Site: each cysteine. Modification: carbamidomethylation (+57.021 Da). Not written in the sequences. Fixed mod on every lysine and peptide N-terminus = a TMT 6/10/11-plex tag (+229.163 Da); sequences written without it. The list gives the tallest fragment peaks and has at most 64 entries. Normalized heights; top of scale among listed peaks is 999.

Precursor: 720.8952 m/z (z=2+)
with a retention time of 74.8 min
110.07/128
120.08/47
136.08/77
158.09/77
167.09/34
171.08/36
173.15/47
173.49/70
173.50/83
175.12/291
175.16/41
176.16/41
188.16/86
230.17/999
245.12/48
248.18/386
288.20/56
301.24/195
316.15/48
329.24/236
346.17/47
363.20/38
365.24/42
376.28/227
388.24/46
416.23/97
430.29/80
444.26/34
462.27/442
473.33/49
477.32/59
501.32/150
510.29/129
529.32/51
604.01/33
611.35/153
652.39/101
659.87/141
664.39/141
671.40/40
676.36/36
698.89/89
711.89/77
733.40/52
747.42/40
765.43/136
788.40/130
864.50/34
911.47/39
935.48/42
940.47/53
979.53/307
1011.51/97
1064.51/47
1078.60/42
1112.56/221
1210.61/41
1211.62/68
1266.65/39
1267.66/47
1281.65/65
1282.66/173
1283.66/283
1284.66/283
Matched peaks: 136.08 -> Y immonium | 158.09 -> y1-17 | 175.12 -> y1 | 230.17 -> cleaved tag | 245.12 -> y2-17 | 301.24 -> a1 | 316.15 -> internal TVD | 329.24 -> b1 | 346.17 -> y3-17 | 363.20 -> y3 | 430.29 -> b2 | 444.26 -> y4-18 | 462.27 -> y4 | 473.33 -> a3 | 501.32 -> b3 | 664.39 -> b4 | 676.36 -> y6 | 711.89 -> precursor-18^2 | 747.42 -> b5-18 | 765.43 -> b5 | 864.50 -> b6 | 940.47 -> y8 | 979.53 -> b7 | 1011.51 -> y9 | 1078.60 -> b8 | 1112.56 -> y10
Proposed sequence: VTAYTVDVTSR (high)
Precursor mass error: -4.5 ppm
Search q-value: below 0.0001
Probably co-isolated: GELSGDFEK [z=2] - 376.28 -> y1 | 416.23 -> b2 | 529.32 -> b3 | 652.39 -> y3 | 788.40 -> b6 | 911.47 -> y6 | 1064.51 -> b8

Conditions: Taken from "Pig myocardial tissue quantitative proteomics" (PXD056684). Taxon: Sus scrofa domesticus. The digest was prepared with trypsin. How were the spectra acquired? On Orbitrap Fusion, using HCD.